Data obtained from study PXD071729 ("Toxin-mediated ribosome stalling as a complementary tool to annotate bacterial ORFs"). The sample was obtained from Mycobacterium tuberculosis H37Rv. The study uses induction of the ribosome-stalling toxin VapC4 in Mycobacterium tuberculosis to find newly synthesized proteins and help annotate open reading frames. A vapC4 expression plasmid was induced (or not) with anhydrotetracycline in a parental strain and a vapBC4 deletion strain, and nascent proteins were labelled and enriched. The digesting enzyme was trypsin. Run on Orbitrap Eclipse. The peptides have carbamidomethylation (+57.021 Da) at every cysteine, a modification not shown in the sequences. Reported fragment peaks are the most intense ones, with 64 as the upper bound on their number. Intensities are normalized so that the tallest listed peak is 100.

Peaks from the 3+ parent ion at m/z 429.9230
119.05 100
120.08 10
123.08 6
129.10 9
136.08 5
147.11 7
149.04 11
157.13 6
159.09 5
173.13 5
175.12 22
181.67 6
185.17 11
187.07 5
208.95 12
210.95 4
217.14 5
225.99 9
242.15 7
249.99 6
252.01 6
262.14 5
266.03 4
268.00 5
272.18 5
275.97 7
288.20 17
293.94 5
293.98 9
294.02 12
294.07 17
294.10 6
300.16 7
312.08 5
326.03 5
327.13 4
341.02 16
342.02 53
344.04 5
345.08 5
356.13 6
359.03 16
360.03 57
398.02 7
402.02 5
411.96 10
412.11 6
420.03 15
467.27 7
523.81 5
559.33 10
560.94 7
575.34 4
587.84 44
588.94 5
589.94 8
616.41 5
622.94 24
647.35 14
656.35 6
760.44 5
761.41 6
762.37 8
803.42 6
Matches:
  IGALLFEVNRR: 0.99
Calculated monoisotopic mass: 1286.7459 Da
Cleavages seen: 5 of 10
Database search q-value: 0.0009
Protein: Conserved protein (Rv2134c, O06241)
Residues: 54-64
Species: Mycobacterium tuberculosis
Observed mass: 1286.747 Da
Matched peaks: 587.84 = y10(2+); 175.12 = y1; 559.33 = y9(2+); 120.08 = imm F; 242.15 = b3; 467.27 = y7(2+); 803.42 = y6-NH3; 656.35 = y5-NH3; 523.81 = y8(2+)